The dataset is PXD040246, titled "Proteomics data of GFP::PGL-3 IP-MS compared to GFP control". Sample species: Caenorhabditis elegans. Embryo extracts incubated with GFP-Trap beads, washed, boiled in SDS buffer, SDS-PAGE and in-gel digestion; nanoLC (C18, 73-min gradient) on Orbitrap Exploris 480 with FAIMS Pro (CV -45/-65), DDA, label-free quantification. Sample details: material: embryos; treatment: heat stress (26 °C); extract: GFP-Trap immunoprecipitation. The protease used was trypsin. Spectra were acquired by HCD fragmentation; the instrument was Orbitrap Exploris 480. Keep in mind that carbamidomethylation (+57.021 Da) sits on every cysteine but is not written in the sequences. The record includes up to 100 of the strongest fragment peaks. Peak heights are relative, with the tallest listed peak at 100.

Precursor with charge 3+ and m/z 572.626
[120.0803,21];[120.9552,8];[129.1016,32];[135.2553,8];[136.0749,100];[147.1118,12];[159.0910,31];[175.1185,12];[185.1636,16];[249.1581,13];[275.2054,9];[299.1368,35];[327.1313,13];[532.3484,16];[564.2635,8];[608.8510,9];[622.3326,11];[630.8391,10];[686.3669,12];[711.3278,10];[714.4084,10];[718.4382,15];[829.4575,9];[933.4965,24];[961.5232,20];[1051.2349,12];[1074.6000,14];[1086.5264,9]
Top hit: YYEWLNESVSGIKK 0.99
Molecular formula: C80H118N18O24
Explained intensity: 63%
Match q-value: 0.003
Precursor neutral mass: 1714.856 Da
Order taken from the database: N6-E7, S8-I12
Annotation:
* 136.0749 = immonium Y
* 299.1368 = a2
* 129.1016 = y1-H2O
* 159.0910 = immonium W
* 961.5232 = y9
* 718.4382 = y7
* 1074.6000 = y10
* 327.1313 = b2
* 686.3669 = y12-H2O++
* 147.1118 = y1
* 622.3326 = y11-NH3++
* 630.8391 = y11++
* 275.2054 = y2